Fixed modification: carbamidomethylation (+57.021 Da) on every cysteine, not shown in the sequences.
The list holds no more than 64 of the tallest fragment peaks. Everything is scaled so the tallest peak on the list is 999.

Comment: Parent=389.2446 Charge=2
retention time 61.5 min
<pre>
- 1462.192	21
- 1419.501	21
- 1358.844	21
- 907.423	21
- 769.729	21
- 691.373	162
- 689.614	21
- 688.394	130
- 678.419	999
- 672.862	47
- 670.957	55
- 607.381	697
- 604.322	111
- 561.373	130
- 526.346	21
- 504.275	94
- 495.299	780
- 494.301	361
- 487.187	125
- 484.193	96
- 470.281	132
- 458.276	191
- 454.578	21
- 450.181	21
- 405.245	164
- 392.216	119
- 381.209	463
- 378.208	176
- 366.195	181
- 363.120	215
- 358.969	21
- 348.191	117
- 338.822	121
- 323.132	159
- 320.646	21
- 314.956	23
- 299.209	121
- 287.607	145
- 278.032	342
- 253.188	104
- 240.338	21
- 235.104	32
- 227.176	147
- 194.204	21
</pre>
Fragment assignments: 381.209 = y3 +FSK | 494.301 = y4 +L | 607.381 = y5 +L | 678.419 = y6 +A | 526.346 = b5-H2O | 348.191 = int LFS
ID: VALLFSK, 98%
Mods: none
Molecular formula: C38H64N8O9
From protein: GTPase-activating protein gyp7 (gyp7, Q9UUH7)
Taxon: Schizosaccharomyces pombe
Neutral mass: 776.475 Da
Stretches of unproven order: F5-K7

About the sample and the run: The sample was obtained from Schizosaccharomyces pombe 927. Sample details: material: mitochondria; extract: anti-cMyc immunoprecipitate. The enzyme used for digestion was trypsin. Spectrometer: timsTOF Pro.